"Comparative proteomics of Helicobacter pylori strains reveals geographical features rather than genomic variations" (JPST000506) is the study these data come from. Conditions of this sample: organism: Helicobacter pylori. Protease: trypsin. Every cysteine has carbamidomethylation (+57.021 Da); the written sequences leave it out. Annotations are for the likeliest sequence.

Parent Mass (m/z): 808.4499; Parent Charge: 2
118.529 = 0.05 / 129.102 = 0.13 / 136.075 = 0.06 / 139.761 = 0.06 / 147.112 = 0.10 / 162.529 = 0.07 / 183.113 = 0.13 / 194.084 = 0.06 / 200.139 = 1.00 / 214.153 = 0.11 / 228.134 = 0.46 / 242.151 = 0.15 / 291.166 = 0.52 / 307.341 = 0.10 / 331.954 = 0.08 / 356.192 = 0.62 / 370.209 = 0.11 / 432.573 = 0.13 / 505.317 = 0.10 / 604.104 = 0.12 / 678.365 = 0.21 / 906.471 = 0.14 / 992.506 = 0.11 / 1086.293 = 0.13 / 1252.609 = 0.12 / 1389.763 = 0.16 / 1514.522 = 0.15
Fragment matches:
- y1 +K, 147.112
- y3 +SG, 291.166
- y6 +HHI, 678.365
- y8 +LD, 906.471
- b2 +NI, 228.134
- b3 +Q, 356.192
- y1-H2O, 129.102
- a2, 200.139
- internal-IQ-CO, 214.153
- internal-IQ, 242.151
- internal-QIQ, 370.209
Rank 1: NIQIQLLDHHISGK (90%)
PTMs: none
Molecular formula: C71H118N22O21
Bond coverage: 6 of 13
Protein match: 3',5'-cyclic-nucleotide phosphodiesterase (HP_1042, O25683)
Residues: 88-101
Residues the ladder does not order: N1-I2, I4-L6, L7-D8, H9-I11, S12-G13